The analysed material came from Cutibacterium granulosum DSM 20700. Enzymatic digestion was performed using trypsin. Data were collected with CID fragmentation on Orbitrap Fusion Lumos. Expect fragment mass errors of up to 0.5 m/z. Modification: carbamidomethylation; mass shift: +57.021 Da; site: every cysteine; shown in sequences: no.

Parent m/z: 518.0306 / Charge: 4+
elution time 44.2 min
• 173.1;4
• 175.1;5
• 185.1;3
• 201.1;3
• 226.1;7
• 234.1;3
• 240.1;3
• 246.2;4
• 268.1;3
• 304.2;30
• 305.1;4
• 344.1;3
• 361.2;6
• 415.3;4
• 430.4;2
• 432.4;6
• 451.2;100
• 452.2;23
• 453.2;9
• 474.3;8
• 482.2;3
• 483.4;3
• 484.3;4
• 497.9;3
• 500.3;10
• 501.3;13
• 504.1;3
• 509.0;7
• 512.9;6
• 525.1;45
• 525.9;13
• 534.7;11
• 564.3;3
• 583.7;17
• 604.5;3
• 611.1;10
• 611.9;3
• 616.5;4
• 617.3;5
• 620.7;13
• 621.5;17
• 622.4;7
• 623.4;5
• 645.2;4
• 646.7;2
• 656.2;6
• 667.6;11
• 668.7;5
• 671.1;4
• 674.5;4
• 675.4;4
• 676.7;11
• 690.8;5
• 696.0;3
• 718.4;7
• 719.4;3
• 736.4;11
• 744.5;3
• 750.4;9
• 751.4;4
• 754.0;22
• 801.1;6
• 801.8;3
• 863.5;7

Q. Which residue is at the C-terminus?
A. Arginine, written R.

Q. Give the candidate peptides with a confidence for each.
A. LAIRPQHLQYLDGLM(ox)ER
Confidence in the match: 99%

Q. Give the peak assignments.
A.
451.2: y3
304.2: y2
452.2: y3 iso1
621.5: y5
667.6: b11^2+
736.4: y6
611.1: b10^2+
622.4: y5 iso1
175.1: y1
564.3: y4
696.0: y11^2+
185.1: b2

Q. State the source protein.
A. YCII-related domain-containing protein (H641_02653, U1F166), residues 19 to 35.

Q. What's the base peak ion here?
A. The ion y3 accounts for m/z 451.2: the last 3 residues (MER), charge 1+.

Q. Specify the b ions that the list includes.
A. b2, b10 and b11.

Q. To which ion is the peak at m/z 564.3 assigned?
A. Ion y4 is the peak at m/z 564.3: the last 4 residues (LMER), charge 1+.